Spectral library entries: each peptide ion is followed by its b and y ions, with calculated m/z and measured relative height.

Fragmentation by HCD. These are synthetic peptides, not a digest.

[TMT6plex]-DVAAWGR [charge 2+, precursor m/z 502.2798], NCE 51
(175.119 66%) (y1)
(232.140 15%) (y2)
(330.185 5%) (y6++)
(345.197 100%) (b1)
(418.220 8%) (y3)
(444.266 72%) (b2)
(489.257 7%) (y4)
(515.303 79%) (b3)
(560.294 6%) (y5)
(586.340 16%) (b4)
(659.362 22%) (y6)

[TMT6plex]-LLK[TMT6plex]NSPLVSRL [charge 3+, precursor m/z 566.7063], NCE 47
(132.102 6%) (y1)
(288.203 10%) (y2)
(342.724 1%) (y6++)
(343.254 93%) (b1)
(375.235 13%) (y3)
(407.302 50%) (b3++)
(456.338 28%) (b2)
(464.323 70%) (b4++)
(474.303 15%) (y4)
(507.839 100%) (b5++)
(556.366 8%) (b6++)
(587.388 6%) (y5)
(612.908 32%) (b7++)
(621.890 17%) (y9++)
(662.442 3%) (b8++)
(678.432 13%) (y10++)
(684.440 21%) (y6)
(705.958 8%) (b9++)
(885.515 10%) (y8)
(927.639 2%) (b4)
(1242.773 1%) (y9)
(1355.857 2%) (y10)

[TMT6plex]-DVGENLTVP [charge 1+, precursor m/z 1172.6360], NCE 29
(345.197 8%) (b1)
(444.266 10%) (b2)
(501.287 3%) (b3)
(630.330 15%) (b4)
(744.373 23%) (b5)
(857.457 38%) (b6)
(958.504 69%) (b7)
(1057.573 100%) (b8)

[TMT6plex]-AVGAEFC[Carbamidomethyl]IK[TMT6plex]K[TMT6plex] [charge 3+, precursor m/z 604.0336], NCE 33
(301.207 100%) (b1)
(367.270 23%) (y2++)
(376.276 63%) (y1)
(400.276 57%) (b2)
(423.812 20%) (y3++)
(457.297 20%) (b3)
(503.828 22%) (y4++)
(528.334 23%) (b4)
(577.362 68%) (y5++)
(641.883 11%) (y6++)
(657.377 58%) (b5)
(677.402 14%) (y7++)
(705.913 62%) (y8++)
(717.913 23%) (b9++)
(733.534 21%) (y2)
(755.447 47%) (y9++)
(804.445 14%) (b6)
(846.618 8%) (y3)
(1006.648 8%) (y4)

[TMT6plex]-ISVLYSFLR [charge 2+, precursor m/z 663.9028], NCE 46
(175.119 100%) (y1)
(288.203 12%) (y2)
(343.254 44%) (b1)
(430.286 70%) (b2)
(435.271 11%) (y3)
(522.303 11%) (y4)
(529.355 91%) (b3)
(642.439 90%) (b4)
(685.367 9%) (y5)
(798.451 7%) (y6)
(805.502 25%) (b5)
(892.534 12%) (b6)
(897.519 4%) (y7)
(984.551 16%) (y8)

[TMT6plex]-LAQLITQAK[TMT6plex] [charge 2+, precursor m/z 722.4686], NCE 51
(343.254 100%) (b1)
(376.276 21%) (y1)
(414.291 94%) (b2)
(447.313 16%) (y2)
(542.350 99%) (b3)
(575.371 5%) (y3)
(655.434 21%) (b4)
(676.419 6%) (y4)
(768.518 4%) (b5)
(789.503 2%) (y5)

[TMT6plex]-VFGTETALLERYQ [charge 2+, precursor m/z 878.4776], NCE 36
(147.076 36%) (y1)
(329.239 100%) (b1)
(466.241 36%) (y3)
(476.307 34%) (b2)
(533.328 16%) (b3)
(595.283 10%) (y4)
(634.376 12%) (b4)
(708.367 8%) (y5)
(723.911 9%) (b11++)
(763.419 18%) (b5)
(821.452 9%) (y6)
(864.466 19%) (b6)
(935.504 38%) (b7)
(993.536 21%) (y8)
(1048.588 26%) (b8)
(1161.672 9%) (b9)
(1280.648 27%) (y11)
(1290.714 11%) (b10)
(1427.717 33%) (y12)

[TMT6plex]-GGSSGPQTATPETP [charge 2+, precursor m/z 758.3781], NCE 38
(116.071 40%) (y1)
(217.118 71%) (y2)
(287.192 4%) (b1)
(344.213 7%) (b2)
(346.161 6%) (y3)
(431.245 21%) (b3)
(443.214 31%) (y4)
(518.277 35%) (b4)
(544.261 3%) (y5)
(575.299 100%) (b5)
(672.351 4%) (b6)
(800.410 60%) (b7)
(901.458 57%) (b8)
(972.495 72%) (b9)
(1073.542 62%) (b10)
(1299.638 3%) (b12)

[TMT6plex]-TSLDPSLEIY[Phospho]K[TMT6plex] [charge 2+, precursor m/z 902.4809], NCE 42
(331.218 23%) (b1)
(376.276 36%) (y1)
(418.250 34%) (b2)
(531.334 15%) (b3)
(619.305 20%) (y2)
(646.361 100%) (b4)
(732.389 11%) (y3)
(743.414 2%) (b5)
(830.446 7%) (b6)
(861.432 2%) (y4)
(943.530 4%) (b7)
(974.516 3%) (y5)
(1061.548 3%) (y6)
(1072.572 8%) (b8)
(1158.601 14%) (y7)
(1185.656 2%) (b9)

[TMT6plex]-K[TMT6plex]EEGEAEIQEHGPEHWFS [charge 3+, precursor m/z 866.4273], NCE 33
(253.118 5%) (y2)
(294.218 3%) (b1++)
(358.739 16%) (b2++)
(423.260 11%) (b3++)
(439.198 5%) (y3)
(516.292 28%) (b5++)
(551.811 18%) (b6++)
(576.257 18%) (y4)
(587.428 11%) (b1)
(616.332 100%) (b7++)
(672.874 38%) (b8++)
(716.471 5%) (b2)
(736.904 57%) (b9++)
(801.425 75%) (b10++)
(859.373 21%) (y7)
(869.954 41%) (b11++)
(898.465 28%) (b12++)
(996.432 10%) (y8)
(1011.513 30%) (b14++)
(1031.577 5%) (b5)
(1080.042 20%) (b15++)
(1231.657 10%) (b7)
(1253.533 5%) (y10)
(1344.741 7%) (b8)
(1472.800 7%) (b9)

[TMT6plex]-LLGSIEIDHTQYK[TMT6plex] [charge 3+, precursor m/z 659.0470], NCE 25
(453.256 50%) (y5++)
(539.339 50%) (y2)
(604.348 50%) (b9++)
(654.872 100%) (b10++)
(667.398 50%) (y3)
(768.445 100%) (y4)
(1070.630 50%) (b8)

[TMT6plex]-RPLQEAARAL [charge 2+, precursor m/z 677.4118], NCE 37
(132.102 4%) (y1)
(203.139 5%) (y2)
(386.271 61%) (b1)
(427.258 8%) (b5++)
(462.777 8%) (b6++)
(498.295 13%) (b7++)
(501.314 25%) (y5)
(576.346 53%) (b8++)
(611.865 10%) (b9++)
(630.357 3%) (y6)
(724.467 3%) (b4)
(758.416 4%) (y7)
(853.509 13%) (b5)
(924.546 4%) (b6)
(968.552 100%) (y9)
(995.584 6%) (b7)

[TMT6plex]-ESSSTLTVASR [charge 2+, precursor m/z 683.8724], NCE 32
(175.119 97%) (y1)
(359.213 70%) (b1)
(446.245 21%) (b2)
(533.277 13%) (b3)
(620.309 15%) (b4)
(721.357 37%) (b5)
(747.436 12%) (y7)
(834.441 65%) (b6)
(921.500 35%) (y9)
(935.488 79%) (b7)
(1008.532 100%) (y10)
(1034.557 39%) (b8)
(1105.594 38%) (b9)

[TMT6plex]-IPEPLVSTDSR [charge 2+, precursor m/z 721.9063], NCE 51
(175.119 38%) (y1)
(262.151 100%) (y2)
(343.254 32%) (b1)
(377.178 3%) (y3)
(440.307 2%) (b2)
(478.226 2%) (y4)
(565.258 4%) (y5)
(569.350 19%) (b3)
(664.326 3%) (y6)
(777.410 1%) (y7)
(779.486 1%) (b5)
(874.463 3%) (y8)